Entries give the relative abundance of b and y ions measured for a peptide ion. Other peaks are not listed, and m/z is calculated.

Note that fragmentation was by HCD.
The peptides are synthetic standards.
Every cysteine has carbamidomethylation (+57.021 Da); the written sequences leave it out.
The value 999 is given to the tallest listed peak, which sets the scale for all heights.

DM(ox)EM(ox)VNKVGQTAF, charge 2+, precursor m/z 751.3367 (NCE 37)
```
166.086 -> I=819 y1
237.123 -> I=370 y2
263.070 -> I=999 b2
338.171 -> I=100 y3
392.112 -> I=879 b3
440.681 -> I=30 b7 2+
518.726 -> I=20 b9 2+
539.148 -> I=599 b4
622.320 -> I=30 y6
638.216 -> I=230 b5
750.414 -> I=100 y7
752.259 -> I=90 b6
864.457 -> I=160 y8
880.354 -> I=40 b7
963.526 -> I=60 y9
979.422 -> I=90 b8
1036.444 -> I=60 b9
1110.561 -> I=20 y10
```

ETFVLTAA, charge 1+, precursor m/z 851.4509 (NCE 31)
```
161.092 -> I=75 y2
231.098 -> I=183 b2
262.140 -> I=118 y3
375.224 -> I=107 y4
378.166 -> I=999 b3
477.234 -> I=526 b4
590.318 -> I=75 b5
```

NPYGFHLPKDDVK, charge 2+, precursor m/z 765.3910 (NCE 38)
```
147.113 -> I=490 y1
212.103 -> I=160 b2
246.181 -> I=470 y2
361.208 -> I=100 y3
375.166 -> I=140 b3
432.188 -> I=70 b4
476.235 -> I=160 y4
604.330 -> I=70 y5
701.383 -> I=999 y6
708.370 -> I=80 y12 2+
716.315 -> I=140 b6
814.467 -> I=280 y7
829.399 -> I=110 b7
951.526 -> I=130 y8
1098.594 -> I=60 y9
1155.616 -> I=150 y10
```

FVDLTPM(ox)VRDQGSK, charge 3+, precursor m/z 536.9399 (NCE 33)
```
147.113 -> I=110 y1
234.145 -> I=60 y2
247.144 -> I=300 b2
291.166 -> I=60 y3
362.171 -> I=170 b3
419.225 -> I=200 y4
468.732 -> I=20 y8 2+
517.258 -> I=999 y9 2+
534.252 -> I=30 y5
567.782 -> I=400 y10 2+
624.324 -> I=210 y11 2+
659.827 -> I=10 b11 2+
681.838 -> I=789 y12 2+
690.353 -> I=70 y6
731.372 -> I=130 y13 2+
789.421 -> I=40 y7
936.457 -> I=30 y8
1033.510 -> I=350 y9
1134.557 -> I=50 y10
```

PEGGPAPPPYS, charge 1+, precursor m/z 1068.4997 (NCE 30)
```
227.103 -> I=20 b2
269.113 -> I=10 y2
341.146 -> I=30 b4
366.166 -> I=100 y3
438.198 -> I=20 b5
463.219 -> I=350 y4
509.235 -> I=100 b6
560.271 -> I=999 y5
606.288 -> I=140 b7
703.341 -> I=30 b8
963.457 -> I=20 b10
```